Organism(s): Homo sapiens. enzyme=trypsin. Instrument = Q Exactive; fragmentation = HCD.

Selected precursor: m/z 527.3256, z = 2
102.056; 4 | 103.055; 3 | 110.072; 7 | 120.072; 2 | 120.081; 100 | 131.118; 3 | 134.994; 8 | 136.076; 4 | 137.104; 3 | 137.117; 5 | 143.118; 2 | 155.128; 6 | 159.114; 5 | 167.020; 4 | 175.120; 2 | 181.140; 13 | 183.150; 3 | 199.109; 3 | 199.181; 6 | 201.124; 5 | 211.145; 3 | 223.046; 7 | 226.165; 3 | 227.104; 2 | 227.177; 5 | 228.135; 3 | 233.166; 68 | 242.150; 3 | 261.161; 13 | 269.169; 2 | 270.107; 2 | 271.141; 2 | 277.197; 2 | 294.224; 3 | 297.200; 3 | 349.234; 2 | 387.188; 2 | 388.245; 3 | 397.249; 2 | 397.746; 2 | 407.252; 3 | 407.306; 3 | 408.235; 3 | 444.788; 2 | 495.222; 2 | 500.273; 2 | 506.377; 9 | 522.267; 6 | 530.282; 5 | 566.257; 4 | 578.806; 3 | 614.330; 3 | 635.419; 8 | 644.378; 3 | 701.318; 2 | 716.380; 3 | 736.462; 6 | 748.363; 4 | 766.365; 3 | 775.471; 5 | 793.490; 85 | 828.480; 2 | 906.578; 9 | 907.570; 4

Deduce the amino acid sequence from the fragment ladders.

Given a precursor m/z of 527.3256 and a charge of 2+, the neutral mass equals 1052.637 Da.

The y ladder begins at 19.018 (water plus a proton) and is read from the C-terminus:
y1 181.140: +162.122 = R(+6.02)
y2 294.224: +113.084 = L/I
y3 407.306: +113.082 = L/I
y4 506.377: +99.071 = V
y5 635.419: +129.042 = E
y6 736.462: +101.043 = T
y7 793.490: +57.028 = G
y8 906.578: +113.088 = L/I
MH+ minus the last y ion: 147.07 = F

Match = FLGTEVLLR(+6.02), mass (calc.) = 1052.633 Da. The ladders do not distinguish L from I.

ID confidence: 0.99
Peak labels: imm E at 102.056; imm F at 120.081; y1 at 181.140; internal-LL-CO at 199.181; internal-LL at 227.177; a2 at 233.166; b2 at 261.161; y2-NH3 at 277.197; y2 at 294.224; internal-GTEV at 387.188; y7-H2O(2+) at 388.245; y7(2+) at 397.249; y3 at 407.306; y8-H2O(2+) at 444.788; y4 at 506.377; y5 at 635.419; y6 at 736.462; y7-H2O at 775.471; y7 at 793.490; y8 at 906.578